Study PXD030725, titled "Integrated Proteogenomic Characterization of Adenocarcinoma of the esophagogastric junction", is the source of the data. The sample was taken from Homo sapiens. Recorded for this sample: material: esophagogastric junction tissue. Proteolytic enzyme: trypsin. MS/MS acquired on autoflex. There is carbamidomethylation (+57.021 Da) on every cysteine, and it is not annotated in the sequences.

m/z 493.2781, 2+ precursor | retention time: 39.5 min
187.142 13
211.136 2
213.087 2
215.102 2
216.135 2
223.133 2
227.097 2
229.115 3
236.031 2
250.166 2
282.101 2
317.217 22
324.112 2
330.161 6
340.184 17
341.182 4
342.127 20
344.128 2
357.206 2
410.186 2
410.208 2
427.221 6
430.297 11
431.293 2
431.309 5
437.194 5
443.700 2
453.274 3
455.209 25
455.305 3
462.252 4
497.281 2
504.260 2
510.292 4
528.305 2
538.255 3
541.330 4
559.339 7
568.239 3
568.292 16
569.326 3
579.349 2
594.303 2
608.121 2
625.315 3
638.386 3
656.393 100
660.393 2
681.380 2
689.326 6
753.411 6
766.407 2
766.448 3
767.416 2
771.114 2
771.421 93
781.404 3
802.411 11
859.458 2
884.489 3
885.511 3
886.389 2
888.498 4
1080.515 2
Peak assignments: a2 at 187.142; internal-DP at 213.087; internal-ID at 229.115; y3 at 317.217; b3 at 330.161; internal-PEL at 340.184; internal-DPE at 342.127; b4 at 427.221; y4 at 430.297; internal-IDPE at 455.209; internal-PELLG at 510.292; b5-H2O at 538.255; y5-H2O at 541.330; y5 at 559.339; y6-H2O at 638.386; y6 at 656.393; y7-H2O at 753.411; y7 at 771.421; y8 at 884.489
Shortlist:
* TIDPELLGK (confidence 99%)
Modified residues: none | Formula: C44H76N10O15 | Theoretical neutral mass: 984.5492 Da | Mass error: -7.6 ppm | Bond coverage: 6 of 8 | Organism: Homo sapiens | Measured neutral mass: 984.542 Da